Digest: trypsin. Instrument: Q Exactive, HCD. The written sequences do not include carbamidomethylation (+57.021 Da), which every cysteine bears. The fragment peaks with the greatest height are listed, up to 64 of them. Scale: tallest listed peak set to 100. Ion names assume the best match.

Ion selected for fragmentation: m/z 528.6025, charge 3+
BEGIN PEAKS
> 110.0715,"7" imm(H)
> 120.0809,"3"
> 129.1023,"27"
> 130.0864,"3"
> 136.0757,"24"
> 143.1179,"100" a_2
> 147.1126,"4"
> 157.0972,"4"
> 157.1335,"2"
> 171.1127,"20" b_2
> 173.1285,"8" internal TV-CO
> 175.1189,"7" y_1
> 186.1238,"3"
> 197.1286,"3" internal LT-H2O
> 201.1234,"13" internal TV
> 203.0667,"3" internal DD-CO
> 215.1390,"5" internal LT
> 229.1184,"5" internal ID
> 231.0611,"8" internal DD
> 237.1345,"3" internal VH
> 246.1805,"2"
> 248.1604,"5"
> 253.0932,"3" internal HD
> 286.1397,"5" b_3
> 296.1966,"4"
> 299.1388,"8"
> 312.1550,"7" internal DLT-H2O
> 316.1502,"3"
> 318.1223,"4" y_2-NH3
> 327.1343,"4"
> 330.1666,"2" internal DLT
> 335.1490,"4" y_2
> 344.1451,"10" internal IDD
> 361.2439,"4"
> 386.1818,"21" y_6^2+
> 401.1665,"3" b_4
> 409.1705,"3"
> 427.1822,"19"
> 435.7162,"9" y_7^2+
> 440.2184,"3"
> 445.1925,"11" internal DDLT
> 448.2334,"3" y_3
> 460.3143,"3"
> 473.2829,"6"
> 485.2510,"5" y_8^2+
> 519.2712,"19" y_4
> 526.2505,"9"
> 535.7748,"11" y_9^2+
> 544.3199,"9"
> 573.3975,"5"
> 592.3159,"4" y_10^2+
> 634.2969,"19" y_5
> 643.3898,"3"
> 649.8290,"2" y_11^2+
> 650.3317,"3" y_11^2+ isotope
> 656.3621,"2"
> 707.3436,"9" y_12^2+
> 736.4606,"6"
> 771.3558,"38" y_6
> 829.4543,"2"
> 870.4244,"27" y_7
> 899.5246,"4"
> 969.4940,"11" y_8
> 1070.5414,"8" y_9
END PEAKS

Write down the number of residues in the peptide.
14 residues.

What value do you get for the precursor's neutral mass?
Evaluating 3 × (m/z − 1.00728) gives 1582.786 Da.

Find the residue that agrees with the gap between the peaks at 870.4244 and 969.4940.
The match is valine (V): gap 99.0696, residue mass 99.0684.

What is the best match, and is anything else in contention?
GIDDLTVVHDAICR
Est. probability: 99%

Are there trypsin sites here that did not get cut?
Missed cleavages: none.

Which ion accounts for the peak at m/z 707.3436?
The identity of the m/z 707.3436 peak is y_12^2+: the last 12 residues (DDLTVVHDAICR), charge 2+.

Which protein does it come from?
RNA 2',3'-cyclic phosphodiesterase (COPRO5265_0820, B5Y8R2, Coprothermobacter proteolyticus), residues 92 to 105.

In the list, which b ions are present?
b2, b3 and b4.